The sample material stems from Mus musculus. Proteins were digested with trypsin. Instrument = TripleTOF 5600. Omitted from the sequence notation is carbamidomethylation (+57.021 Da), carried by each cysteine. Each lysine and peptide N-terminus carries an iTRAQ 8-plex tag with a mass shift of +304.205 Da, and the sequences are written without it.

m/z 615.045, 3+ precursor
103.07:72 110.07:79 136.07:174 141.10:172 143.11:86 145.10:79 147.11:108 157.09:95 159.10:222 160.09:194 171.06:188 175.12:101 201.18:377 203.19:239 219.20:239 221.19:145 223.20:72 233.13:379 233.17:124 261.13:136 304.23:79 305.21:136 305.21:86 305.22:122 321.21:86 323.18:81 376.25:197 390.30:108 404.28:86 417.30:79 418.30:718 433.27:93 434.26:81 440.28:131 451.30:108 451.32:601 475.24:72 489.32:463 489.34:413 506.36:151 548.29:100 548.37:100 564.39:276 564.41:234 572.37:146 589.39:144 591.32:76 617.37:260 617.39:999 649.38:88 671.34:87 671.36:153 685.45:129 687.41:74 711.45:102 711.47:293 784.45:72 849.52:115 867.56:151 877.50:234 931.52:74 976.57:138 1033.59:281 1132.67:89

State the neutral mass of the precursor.
1842.113 Da [(m/z − 1.00728) × 3].

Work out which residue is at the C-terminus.
K, that is, lysine.

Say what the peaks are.
136.07 -> imm(Y); 305.21 -> tag ion; 390.30 -> a1+; 418.30 -> b1+; 451.32 -> y1+; 489.34 -> b2+; 564.41 -> y2+; 589.39 -> a3+; 617.39 -> b3+; 711.47 -> y3+; 849.52 -> a5+; 867.56 -> y5+; 877.50 -> b5+; 976.57 -> b6+; 1033.59 -> b7+; 1132.67 -> b8+

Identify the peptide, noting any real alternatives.
LAQPYVGVFLK
P(correct): 99%